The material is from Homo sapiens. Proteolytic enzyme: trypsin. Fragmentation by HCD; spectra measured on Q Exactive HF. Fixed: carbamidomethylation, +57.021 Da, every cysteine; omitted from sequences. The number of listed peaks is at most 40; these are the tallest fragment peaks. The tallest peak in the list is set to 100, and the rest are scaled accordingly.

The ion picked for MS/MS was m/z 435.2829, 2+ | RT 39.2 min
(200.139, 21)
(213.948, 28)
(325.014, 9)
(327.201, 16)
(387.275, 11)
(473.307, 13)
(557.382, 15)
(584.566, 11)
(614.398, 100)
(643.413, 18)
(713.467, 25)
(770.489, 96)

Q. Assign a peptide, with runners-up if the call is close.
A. VGVGK[Acetyl]VIR
Assignment confidence: 99%
Other contenders: none

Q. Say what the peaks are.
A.
387.275 y3
557.382 y4
614.398 y5
713.467 y6
770.489 y7
327.201 int VGK[Acetyl]